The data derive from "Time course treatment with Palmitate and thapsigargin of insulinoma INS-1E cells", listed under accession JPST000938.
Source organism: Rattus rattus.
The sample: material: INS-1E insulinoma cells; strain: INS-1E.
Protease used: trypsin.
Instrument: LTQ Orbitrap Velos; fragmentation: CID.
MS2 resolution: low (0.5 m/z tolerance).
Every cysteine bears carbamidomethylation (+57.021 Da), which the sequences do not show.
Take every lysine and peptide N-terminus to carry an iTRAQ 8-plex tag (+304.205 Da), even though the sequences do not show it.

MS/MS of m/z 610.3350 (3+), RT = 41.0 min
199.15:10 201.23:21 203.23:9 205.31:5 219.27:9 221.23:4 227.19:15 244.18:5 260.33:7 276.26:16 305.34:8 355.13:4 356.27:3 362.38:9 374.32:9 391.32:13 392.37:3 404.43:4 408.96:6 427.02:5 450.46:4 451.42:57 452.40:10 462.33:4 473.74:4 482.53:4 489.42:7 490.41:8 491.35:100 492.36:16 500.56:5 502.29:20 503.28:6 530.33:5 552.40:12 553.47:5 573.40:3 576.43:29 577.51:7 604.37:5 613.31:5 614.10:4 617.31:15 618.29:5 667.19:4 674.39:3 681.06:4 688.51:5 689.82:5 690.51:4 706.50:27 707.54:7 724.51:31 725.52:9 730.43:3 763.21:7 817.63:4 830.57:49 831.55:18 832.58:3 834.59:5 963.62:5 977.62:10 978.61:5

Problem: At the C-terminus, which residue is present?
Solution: Lysine, written K.

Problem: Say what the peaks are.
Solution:
451.42: y1
552.40: y2
724.51: y4
427.02: y5++
500.56: y6++
362.38: b1
491.35: b2
830.57: b5
977.62: b6
489.42: b6++
706.50: y4-H2O
834.59: y5-H2O
576.43: a3
452.40: y1 13C
492.36: b2 13C
725.52: y4 13C
831.55: b5 13C
978.61: b6 13C

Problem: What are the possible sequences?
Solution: GELPEFQDGTK (0.99)

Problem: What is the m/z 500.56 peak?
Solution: The peak at m/z 500.56 is the ion y6++, which here means the last 6 residues (FQDGTK), charge 2+.

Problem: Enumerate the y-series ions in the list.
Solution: y1, y2, y4, y5 and y6.

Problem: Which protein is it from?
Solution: AH receptor-interacting protein (Aip, Q5FWY5, Rattus norvegicus), residues 23 to 33.